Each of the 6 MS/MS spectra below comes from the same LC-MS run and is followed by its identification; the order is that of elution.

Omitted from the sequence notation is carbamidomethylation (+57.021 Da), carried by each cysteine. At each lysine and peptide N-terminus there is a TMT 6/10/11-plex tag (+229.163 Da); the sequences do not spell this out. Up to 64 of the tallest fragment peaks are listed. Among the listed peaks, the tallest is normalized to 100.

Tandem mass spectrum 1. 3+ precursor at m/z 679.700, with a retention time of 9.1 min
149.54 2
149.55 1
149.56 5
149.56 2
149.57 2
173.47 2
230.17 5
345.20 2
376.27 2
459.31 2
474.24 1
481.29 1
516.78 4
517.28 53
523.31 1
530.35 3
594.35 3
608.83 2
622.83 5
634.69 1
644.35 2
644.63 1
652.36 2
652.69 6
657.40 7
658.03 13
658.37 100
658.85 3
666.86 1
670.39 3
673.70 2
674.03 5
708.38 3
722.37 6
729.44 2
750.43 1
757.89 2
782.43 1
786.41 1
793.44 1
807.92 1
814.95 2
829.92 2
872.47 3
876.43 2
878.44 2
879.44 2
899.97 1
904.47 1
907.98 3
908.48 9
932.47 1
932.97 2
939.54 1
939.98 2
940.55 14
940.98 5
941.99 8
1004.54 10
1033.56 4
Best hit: DESKDPNAQAM(ox)K
How sure: 99%
Cleavages seen: 7 of 11; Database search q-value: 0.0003; Protein: Eukaryotic translation initiation factor 3 subunit G (TIF35, G0S5V8); Residues: 112-123; Observed mass: 2036.078 Da
Assigned peaks:
* 230.17 = intact tag
* 345.20 = b(1)
* 376.27 = y(1)
* 459.31 = y(2)-CH4SO
* 474.24 = b(2)
* 517.28 = b(5)²⁺
* 523.31 = y(2)
* 530.35 = y(3)-CH4SO
* 594.35 = y(3)
* 622.83 = b(7)²⁺
* 658.37 = prec-CH4SO³⁺
* 673.70 = prec-H2O³⁺
* 674.03 = prec-NH3³⁺
* 722.37 = b(9)²⁺
* 729.44 = y(5)-CH4SO
* 750.43 = y(10)-CH4SO²⁺
* 757.89 = b(10)²⁺
* 782.43 = y(10)²⁺
* 793.44 = y(5)
* 1004.54 = y(7)
* 1033.56 = b(5)

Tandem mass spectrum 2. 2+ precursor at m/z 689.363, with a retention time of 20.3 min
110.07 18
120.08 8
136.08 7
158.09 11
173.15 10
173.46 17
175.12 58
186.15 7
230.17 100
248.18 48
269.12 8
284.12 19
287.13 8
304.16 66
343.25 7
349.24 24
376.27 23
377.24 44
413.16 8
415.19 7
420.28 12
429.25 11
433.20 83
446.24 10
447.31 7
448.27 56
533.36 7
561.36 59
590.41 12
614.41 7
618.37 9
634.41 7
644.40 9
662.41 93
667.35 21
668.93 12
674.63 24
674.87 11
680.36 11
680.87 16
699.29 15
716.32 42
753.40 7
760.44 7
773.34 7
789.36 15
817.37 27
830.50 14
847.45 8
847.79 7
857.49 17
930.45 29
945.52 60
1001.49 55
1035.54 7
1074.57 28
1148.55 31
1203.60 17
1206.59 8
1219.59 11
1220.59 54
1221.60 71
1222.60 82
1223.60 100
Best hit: FALTPADEER
How sure: 99%
Cleavages seen: 8 of 9; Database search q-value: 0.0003; Protein: Mitochondrial import inner membrane translocase subunit TIM54 (CTHT_0034980, G0S6N2); Residues: 348-357; Observed mass: 1376.711 Da
Assigned peaks:
* 120.08 = imm(F)
* 158.09 = y(1)-NH3
* 175.12 = y(1)
* 230.17 = intact tag
* 284.12 = int PAD
* 287.13 = y(2)-NH3
* 304.16 = y(2)
* 349.24 = a(1)
* 377.24 = b(1)
* 413.16 = int PADE
* 415.19 = y(3)-H2O
* 420.28 = a(2)
* 433.20 = y(3)
* 448.27 = b(2)
* 533.36 = a(3)
* 561.36 = b(3)
* 634.41 = a(4)
* 644.40 = b(4)-H2O
* 662.41 = b(4)
* 680.36 = prec-H2O²⁺
* 699.29 = y(6)-NH3
* 716.32 = y(6)
* 817.37 = y(7)
* 830.50 = b(6)
* 930.45 = y(8)
* 945.52 = b(7)
* 1001.49 = y(9)
* 1074.57 = b(8)
* 1203.60 = b(9)

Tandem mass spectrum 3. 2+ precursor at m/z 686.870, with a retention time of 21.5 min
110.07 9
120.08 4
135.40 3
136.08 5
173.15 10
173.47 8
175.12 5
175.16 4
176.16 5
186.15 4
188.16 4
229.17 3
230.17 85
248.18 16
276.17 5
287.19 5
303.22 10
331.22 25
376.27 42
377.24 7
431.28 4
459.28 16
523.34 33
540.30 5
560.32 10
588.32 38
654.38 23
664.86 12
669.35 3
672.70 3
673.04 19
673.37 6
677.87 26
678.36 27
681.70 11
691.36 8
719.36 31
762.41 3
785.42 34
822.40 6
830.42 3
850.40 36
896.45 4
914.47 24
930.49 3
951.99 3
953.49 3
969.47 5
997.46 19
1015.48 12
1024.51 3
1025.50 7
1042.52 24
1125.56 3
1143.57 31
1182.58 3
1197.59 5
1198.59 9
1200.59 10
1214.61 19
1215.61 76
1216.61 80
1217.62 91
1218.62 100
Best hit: TQEMMFK
How sure: 99%
Cleavages seen: 6 of 6; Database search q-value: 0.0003; Protein: Dihydrolipoamide acetyltransferase component of pyruvate dehydrogenase complex (CTHT_0009610, G0S0D3); Residues: 274-280; Observed mass: 1371.725 Da
Assigned peaks:
* 120.08 = imm(F)
* 230.17 = intact tag
* 303.22 = a(1)
* 331.22 = b(1)
* 376.27 = y(1)
* 431.28 = a(2)
* 459.28 = b(2)
* 523.34 = y(2)
* 560.32 = a(3)
* 588.32 = b(3)
* 654.38 = y(3)
* 677.87 = prec-H2O²⁺
* 678.36 = prec-NH3²⁺
* 691.36 = a(4)
* 719.36 = b(4)
* 785.42 = y(4)
* 822.40 = a(5)
* 850.40 = b(5)
* 896.45 = y(5)-H2O
* 914.47 = y(5)
* 969.47 = a(6)
* 997.46 = b(6)
* 1024.51 = y(6)-H2O
* 1025.50 = y(6)-NH3
* 1042.52 = y(6)

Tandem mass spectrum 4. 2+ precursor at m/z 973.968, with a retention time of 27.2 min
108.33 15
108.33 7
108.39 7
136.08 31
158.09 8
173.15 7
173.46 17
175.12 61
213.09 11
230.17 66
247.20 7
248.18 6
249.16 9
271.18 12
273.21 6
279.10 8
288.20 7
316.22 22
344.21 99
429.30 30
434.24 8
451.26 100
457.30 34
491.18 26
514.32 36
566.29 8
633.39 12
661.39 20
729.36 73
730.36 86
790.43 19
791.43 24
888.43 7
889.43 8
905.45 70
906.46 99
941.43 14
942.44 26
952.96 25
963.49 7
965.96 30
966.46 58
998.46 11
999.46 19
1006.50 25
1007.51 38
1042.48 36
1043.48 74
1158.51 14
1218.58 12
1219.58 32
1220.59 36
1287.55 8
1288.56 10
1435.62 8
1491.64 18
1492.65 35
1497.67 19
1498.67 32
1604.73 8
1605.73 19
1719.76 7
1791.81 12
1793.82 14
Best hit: NLGFEDTPDYDYLR
How sure: 99%
Cleavages seen: 12 of 13; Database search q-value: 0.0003; Protein: non-specific serine/threonine protein kinase (CTHT_0045140, G0S9A6); Residues: 249-262; Observed mass: 1945.921 Da
Assigned peaks:
* 136.08 = imm(Y)
* 158.09 = y(1)-NH3
* 175.12 = y(1)
* 213.09 = int PD
* 230.17 = intact tag
* 271.18 = y(2)-NH3
* 279.10 = int DY
* 288.20 = y(2)
* 316.22 = a(1)
* 344.21 = b(1)
* 429.30 = a(2)
* 434.24 = y(3)-NH3
* 451.26 = y(3)
* 457.30 = b(2)
* 491.18 = int PDYD
* 514.32 = b(3)
* 566.29 = y(4)
* 633.39 = a(4)
* 661.39 = b(4)
* 729.36 = y(5)
* 790.43 = b(5)
* 888.43 = b(6)-NH3
* 905.45 = b(6)
* 941.43 = y(7)
* 1006.50 = b(7)
* 1042.48 = y(8)
* 1218.58 = b(9)

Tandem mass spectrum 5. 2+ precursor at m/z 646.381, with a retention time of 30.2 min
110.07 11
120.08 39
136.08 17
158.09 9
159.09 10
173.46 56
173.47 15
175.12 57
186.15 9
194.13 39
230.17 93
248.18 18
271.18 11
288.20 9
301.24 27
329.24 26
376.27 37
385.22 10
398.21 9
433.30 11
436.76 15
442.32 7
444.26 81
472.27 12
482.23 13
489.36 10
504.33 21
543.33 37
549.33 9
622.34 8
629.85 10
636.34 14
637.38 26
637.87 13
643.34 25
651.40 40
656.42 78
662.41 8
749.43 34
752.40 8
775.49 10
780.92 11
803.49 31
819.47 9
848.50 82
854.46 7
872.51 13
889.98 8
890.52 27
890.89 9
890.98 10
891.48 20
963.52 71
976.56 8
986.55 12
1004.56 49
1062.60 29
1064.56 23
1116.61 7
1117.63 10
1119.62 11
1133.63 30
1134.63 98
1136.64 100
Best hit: VDVLFSNIR
How sure: 99%
Cleavages seen: 8 of 8; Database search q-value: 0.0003; Protein: FACT complex subunit (CTHT_0052370, G0SDN1); Residues: 707-715; Observed mass: 1290.747 Da
Assigned peaks:
* 120.08 = imm(F)
* 158.09 = y(1)-NH3
* 175.12 = y(1)
* 230.17 = intact tag
* 271.18 = y(2)-NH3
* 288.20 = y(2)
* 301.24 = a(1)
* 329.24 = b(1)
* 385.22 = y(3)-NH3
* 444.26 = b(2)
* 543.33 = b(3)
* 636.34 = y(5)
* 637.38 = prec-H2O²⁺
* 656.42 = b(4)
* 749.43 = y(6)
* 775.49 = a(5)
* 803.49 = b(5)
* 848.50 = y(7)
* 872.51 = b(6)-H2O
* 890.52 = b(6)
* 963.52 = y(8)
* 976.56 = a(7)
* 986.55 = b(7)-H2O
* 1004.56 = b(7)

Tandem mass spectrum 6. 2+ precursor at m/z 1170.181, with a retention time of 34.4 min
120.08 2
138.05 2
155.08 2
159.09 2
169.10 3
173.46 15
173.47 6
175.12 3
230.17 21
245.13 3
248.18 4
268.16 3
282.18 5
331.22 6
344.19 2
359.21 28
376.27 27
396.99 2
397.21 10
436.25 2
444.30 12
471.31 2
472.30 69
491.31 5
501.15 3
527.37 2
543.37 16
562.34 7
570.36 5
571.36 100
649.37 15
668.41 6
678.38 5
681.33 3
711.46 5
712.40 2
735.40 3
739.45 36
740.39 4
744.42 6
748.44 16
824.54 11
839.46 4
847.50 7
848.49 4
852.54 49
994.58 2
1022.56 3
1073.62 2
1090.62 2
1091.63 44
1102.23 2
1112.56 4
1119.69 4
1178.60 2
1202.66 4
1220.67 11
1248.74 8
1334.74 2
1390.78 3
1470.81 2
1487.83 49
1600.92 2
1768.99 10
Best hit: EIVPALPGLEPFVVSADK
How sure: 99%
Cleavages seen: 16 of 17; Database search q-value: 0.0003; Protein: Long-chain-alcohol oxidase (CTHT_0018560, G0S2U9); Residues: 623-640; Observed mass: 2338.347 Da
Assigned peaks:
* 120.08 = imm(F)
* 155.08 = int PG
* 169.10 = int PA
* 230.17 = intact tag
* 245.13 = int PF
* 268.16 = int VPA
* 282.18 = int PAL
* 331.22 = a(1)
* 344.19 = int PFV
* 359.21 = b(1)
* 376.27 = y(1)
* 397.21 = int PGLE
* 436.25 = int PALPG
* 444.30 = a(2)
* 472.30 = b(2)
* 491.31 = y(2)
* 543.37 = a(3)
* 562.34 = y(3)
* 571.36 = b(3)
* 649.37 = y(4)
* 668.41 = b(4)
* 711.46 = a(5)
* 735.40 = y(12)-H2O²⁺
* 739.45 = b(5)
* 744.42 = y(12)²⁺
* 748.44 = y(5)
* 824.54 = a(6)
* 847.50 = y(6)
* 852.54 = b(6)
* 994.58 = y(7)
* 1073.62 = y(8)-H2O
* 1091.63 = y(8)
* 1119.69 = b(9)
* 1202.66 = y(9)-H2O
* 1220.67 = y(9)
* 1248.74 = b(10)
* 1390.78 = y(11)
* 1470.81 = y(12)-NH3
* 1487.83 = y(12)
* 1600.92 = y(13)
* 1768.99 = y(15)

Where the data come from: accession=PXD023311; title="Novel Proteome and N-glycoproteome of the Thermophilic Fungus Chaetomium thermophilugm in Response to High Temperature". Organism(s): Thermochaetoides thermophila. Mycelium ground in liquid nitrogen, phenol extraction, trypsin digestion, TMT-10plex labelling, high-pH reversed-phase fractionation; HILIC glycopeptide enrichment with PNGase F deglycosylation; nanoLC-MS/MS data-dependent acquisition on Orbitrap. Sample conditions: strain: CGMCC 3.17990; material: mycelium; medium: CCM medium; time: 3 days growth; temperature: 30, 50 and 55 °C mixed in one TMT set; fraction: 7. Protease for the digest: trypsin. Precursors were fragmented using HCD; instrument: Q Exactive Plus.